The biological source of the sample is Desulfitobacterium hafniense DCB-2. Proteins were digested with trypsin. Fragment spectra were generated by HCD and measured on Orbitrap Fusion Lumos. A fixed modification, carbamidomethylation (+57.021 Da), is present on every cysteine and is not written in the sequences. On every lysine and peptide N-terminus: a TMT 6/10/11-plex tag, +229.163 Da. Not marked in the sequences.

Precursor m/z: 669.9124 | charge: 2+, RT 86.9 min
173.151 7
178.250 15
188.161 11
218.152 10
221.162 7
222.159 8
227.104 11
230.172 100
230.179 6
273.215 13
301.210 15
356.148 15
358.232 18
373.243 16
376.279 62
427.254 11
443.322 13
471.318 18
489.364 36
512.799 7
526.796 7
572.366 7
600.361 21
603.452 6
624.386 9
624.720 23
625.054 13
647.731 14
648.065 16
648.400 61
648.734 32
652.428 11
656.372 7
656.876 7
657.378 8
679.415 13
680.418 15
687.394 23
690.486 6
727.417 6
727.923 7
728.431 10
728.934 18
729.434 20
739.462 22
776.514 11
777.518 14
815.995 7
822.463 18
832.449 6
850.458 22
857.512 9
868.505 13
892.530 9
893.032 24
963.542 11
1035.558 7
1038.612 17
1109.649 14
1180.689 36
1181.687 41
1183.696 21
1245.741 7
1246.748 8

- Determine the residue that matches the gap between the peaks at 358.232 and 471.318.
  A residue mass of 113.084, that of leucine or isoleucine (L/I), matches the observed gap of 113.086.

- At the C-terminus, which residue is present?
  Lysine, K.

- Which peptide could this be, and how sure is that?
  1) AGLESYLK | 99%

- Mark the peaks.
  intact tag (230.17); a1 (273.22); b1 (301.21); b2 (358.23); y1 (376.28); a3 (443.32); b3 (471.32); y2 (489.36); a4 (572.37); b4 (600.36); y3 (652.43); b5 (687.39); y4 (739.46); a6 (822.46); b6-H2O (832.45); b6 (850.46); y5 (868.51); b7 (963.54); y7 (1038.61)

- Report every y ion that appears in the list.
  y1, y2, y3, y4, y5 and y7.

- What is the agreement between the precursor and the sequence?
  Calculation gives m/z 669.9053, hence an error of +10.6 ppm.

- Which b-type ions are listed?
  b1, b2, b3, b4, b5, b6 and b7.

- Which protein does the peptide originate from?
  Transcriptional regulator, GntR family (Dhaf_2044, B8FRU3), residues 209 to 216.